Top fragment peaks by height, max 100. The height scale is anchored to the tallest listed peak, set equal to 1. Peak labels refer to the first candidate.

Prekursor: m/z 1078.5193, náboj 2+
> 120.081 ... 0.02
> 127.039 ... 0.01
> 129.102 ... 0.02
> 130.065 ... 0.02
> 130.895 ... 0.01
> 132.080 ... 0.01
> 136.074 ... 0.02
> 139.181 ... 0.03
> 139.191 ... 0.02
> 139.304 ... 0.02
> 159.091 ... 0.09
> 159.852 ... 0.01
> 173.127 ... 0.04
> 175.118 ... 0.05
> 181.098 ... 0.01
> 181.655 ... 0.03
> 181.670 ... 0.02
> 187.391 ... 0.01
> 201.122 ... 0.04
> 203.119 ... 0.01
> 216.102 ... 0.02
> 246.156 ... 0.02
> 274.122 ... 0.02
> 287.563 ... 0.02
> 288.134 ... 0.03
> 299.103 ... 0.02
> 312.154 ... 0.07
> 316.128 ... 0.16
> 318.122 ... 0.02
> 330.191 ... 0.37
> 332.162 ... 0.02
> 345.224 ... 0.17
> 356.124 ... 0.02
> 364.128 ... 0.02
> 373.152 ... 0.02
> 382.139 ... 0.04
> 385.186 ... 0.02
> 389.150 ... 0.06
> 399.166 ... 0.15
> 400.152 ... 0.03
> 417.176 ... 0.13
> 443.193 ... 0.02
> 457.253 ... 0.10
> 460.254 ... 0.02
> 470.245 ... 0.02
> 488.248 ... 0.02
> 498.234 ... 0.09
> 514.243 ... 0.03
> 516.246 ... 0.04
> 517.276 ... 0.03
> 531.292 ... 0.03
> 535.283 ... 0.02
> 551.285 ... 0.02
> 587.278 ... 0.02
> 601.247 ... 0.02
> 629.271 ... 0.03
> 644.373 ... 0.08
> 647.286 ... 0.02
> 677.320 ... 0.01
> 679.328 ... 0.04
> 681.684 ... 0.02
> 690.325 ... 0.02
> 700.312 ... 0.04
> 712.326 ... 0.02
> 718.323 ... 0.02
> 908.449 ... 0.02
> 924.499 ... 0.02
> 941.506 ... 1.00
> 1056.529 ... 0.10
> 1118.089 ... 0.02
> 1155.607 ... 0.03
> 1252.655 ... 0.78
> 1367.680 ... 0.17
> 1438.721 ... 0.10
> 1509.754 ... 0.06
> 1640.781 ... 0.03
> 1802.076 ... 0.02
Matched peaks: y1+ +R = 175.118, y2+ +A = 246.156, y3+ +V = 345.224, y4+ +D = 460.254, y5+ +A = 531.292, y6+ +L = 644.373, y9+ +PAE = 941.506, y10+ +D = 1056.529, y11+ +V = 1155.607, y12+ +P = 1252.655, y13+ +D = 1367.680, y14+ +A = 1438.721, y15+ +A = 1509.754, y16+ +M = 1640.781, b2+ +WE = 316.128, b3+ +T = 417.176, b4+ +V = 516.246, b5+ +M = 647.286, b6+ +A = 718.323, b3-H2O+ = 399.166, b4-H2O+ = 498.234, b5-H2O+ = 629.271, b6-H2O+ = 700.312, a2+ = 288.134, a4+ = 488.248, a6+ = 690.325, internal-TV-CO = 173.127, internal-TV = 201.122, internal-MAA = 274.122, internal-DPV = 312.154, internal-TVM = 332.162, internal-MAAD = 389.150, imm W = 159.091
Candidate: WETVMAADPVDPAELADVAR (0.99)
PTMs: none; Chemical formula: C94H146N24O32S; Precursor mass error: -0.7 ppm; Intensity explained: 74%; Bond coverage: 16 of 19; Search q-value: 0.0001; Protein match: Chorismate synthase (aroC, P9WPY1); Species: Mycobacterium tuberculosis; Measured neutral mass: 2155.024 Da

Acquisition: Sample from Mycobacterium tuberculosis H37Rv. The sample was digested using trypsin. The data come from Orbitrap Eclipse.